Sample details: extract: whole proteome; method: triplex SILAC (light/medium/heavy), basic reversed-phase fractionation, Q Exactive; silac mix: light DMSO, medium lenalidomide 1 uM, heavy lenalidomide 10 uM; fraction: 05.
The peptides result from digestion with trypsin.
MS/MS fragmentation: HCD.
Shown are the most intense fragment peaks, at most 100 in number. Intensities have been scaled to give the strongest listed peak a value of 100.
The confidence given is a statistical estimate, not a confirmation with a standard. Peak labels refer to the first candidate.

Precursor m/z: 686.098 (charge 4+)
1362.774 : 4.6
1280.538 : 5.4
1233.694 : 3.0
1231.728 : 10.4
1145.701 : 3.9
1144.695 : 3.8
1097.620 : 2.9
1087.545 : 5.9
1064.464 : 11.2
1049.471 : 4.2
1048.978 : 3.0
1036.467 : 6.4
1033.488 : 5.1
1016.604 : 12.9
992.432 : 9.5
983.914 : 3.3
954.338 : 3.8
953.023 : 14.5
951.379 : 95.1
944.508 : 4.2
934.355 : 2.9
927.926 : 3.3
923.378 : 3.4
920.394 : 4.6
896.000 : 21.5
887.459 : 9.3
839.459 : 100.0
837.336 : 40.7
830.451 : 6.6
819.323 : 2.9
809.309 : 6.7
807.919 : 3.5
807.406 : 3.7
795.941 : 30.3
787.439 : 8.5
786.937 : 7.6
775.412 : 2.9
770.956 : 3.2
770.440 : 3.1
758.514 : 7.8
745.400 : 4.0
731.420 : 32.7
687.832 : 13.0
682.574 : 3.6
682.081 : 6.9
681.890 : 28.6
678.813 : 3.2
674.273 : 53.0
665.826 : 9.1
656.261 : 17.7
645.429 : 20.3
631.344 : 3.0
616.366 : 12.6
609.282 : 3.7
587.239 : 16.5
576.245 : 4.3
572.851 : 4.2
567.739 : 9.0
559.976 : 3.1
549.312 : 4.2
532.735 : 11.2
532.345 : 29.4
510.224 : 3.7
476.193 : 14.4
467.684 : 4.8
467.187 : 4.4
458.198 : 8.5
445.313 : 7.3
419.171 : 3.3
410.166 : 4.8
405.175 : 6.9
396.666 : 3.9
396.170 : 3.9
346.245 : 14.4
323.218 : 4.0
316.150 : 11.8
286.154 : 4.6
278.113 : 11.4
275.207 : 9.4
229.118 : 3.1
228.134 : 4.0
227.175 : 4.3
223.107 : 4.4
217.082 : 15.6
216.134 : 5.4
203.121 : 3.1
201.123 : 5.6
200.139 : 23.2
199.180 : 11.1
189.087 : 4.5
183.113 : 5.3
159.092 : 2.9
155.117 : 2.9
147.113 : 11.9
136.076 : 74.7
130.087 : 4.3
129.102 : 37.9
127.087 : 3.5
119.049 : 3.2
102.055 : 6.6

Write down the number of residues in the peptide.
It contains 24 residues.

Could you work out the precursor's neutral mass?
It is 2740.363 Da, since (m/z − 1.00728) × 4 gives that value.

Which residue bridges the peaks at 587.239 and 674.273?
Gap: 87.034 | Match: serine (S) | Residue mass: 87.032

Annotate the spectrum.
| m/z | ion |
|---|---|
| 102.055 | immonium E |
| 129.102 | y1-H2O |
| 130.087 | y1-NH3 |
| 136.076 | immonium Y |
| 147.113 | y1 |
| 183.113 | int IS-H2O |
| 189.087 | int ES-CO |
| 199.180 | int IL-CO |
| 200.139 | int AK |
| 201.123 | int IS |
| 216.134 | int SK |
| 217.082 | int ES |
| 227.175 | int IL |
| 228.134 | int NI |
| 229.118 | int EV |
| 275.207 | y2 |
| 278.113 | int YN |
| 316.150 | int SEV |
| 323.218 | y6 2+ |
| 346.245 | y3 |
| 410.166 | b7-H2O 2+ |
| 419.171 | b7 2+ |
| 445.313 | y4 |
| 458.198 | b4 |
| 467.187 | b8-H2O 2+ |
| 467.684 | b8-NH3 2+ |
| 476.193 | b8 2+ |
| 532.345 | y5 |
| 532.735 | b9 2+ |
| 559.976 | y15 3+ |
| 567.739 | b10-NH3 2+ |
| 572.851 | y10 2+ |
| 587.239 | b5 |
| 616.366 | y11 2+ |
| 645.429 | y6 |
| 656.261 | b6-H2O |
| 674.273 | b6 |
| 681.890 | y12 2+ |
| 731.420 | y13 2+ |
| 758.514 | y7 |
| 786.937 | y14-H2O 2+ |
| 787.439 | y14-H2O 2+ isotope |
| 795.941 | y14 2+ |
| 819.323 | b7-H2O |
| 830.451 | y15-H2O 2+ |
| 837.336 | b7 |
| 839.459 | y15 2+ |
| 896.000 | y16 2+ |
| 934.355 | b8-NH3 |
| 944.508 | y17-NH3 2+ |
| 951.379 | b8 |
| 953.023 | y17 2+ |
| 983.914 | b17-NH3 2+ |
| 992.432 | b17 2+ |
| 1016.604 | y9 |
| 1036.467 | a9 |
| 1048.978 | b18 2+ |
| 1049.471 | b18 2+ isotope |
| 1064.464 | b9 |
| 1144.695 | y10 |
| 1145.701 | y10 isotope |
| 1231.728 | y11 |
| 1280.538 | b11 |
| 1362.774 | y12 |

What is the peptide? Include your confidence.
GREDESYNISEVMSKEEILSVAKK (high)

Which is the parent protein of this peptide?
Lymphoid-specific helicase (HELLS, Q9NRZ9), residues 130 to 153.

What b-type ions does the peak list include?
b4, b5, b6, b7, b8, b9, b11, b17 and b18.